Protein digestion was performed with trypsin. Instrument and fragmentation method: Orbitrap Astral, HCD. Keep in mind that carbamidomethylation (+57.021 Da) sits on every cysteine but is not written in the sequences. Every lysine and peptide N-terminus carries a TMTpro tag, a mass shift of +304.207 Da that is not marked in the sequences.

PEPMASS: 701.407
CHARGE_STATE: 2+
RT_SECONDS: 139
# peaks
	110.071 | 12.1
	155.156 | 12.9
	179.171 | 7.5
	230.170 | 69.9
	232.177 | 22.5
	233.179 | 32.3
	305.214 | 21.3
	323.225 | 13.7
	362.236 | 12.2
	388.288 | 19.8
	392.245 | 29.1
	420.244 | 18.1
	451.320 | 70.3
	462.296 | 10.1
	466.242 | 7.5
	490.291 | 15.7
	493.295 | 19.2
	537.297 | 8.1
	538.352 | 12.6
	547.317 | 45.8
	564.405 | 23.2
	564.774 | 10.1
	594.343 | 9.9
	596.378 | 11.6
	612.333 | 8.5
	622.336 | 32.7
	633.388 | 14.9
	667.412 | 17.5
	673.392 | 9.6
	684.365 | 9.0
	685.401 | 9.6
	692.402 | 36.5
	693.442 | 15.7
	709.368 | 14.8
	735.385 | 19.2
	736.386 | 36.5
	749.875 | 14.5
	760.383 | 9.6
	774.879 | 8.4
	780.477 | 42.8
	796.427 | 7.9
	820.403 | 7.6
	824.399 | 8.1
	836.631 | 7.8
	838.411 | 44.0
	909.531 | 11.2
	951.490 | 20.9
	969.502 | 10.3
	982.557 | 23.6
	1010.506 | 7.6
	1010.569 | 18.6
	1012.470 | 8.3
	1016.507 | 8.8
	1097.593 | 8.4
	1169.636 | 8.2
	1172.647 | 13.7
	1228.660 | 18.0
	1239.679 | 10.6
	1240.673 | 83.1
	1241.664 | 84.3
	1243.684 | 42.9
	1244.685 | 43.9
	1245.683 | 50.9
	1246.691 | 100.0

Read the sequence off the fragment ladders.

The precursor m/z of 701.407 at charge 2+ translates to a neutral mass of 1400.799 Da.

y fragments, read from the C-terminus, starting with one water and one proton (19.018):
y1 451.320: +432.302 = K(+304.21)
y2 564.405: +113.085 = L/I
y3 693.442: +129.037 = E
y4 780.477: +87.035 = S
y5 909.531: +129.054 = E
y6 1010.569: +101.038 = T
Gap from the last y ion to MH+: 391.24 = S with the terminal +304.21

b series, N-terminal residue first, counted from a proton (1.007):
b1 392.245: +391.238 = S with the terminal +304.21
b2 493.295: +101.050 = T
b3 622.336: +129.041 = E
b4 709.368: +87.032 = S
b5 838.411: +129.043 = E
b6 951.490: +113.079 = L/I
From the last b ion to the whole peptide (MH+ - H2O): 432.31 = K(+304.21)

The peptide comes out as STESELK, calculated mass 1400.801 Da. Caveat: nothing in these steps tells L from I.

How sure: 99%
Annotation: 451.320 -> y1; 838.411 -> b5; 780.477 -> y4; 692.402 -> precursor-H2O++; 622.336 -> b3; 392.245 -> b1; 564.405 -> y2; 305.214 -> intact tag; 951.490 -> b6; 493.295 -> b2; 1010.569 -> y6; 693.442 -> y3; 709.368 -> b4; 909.531 -> y5; 594.343 -> a3; 820.403 -> b5-H2O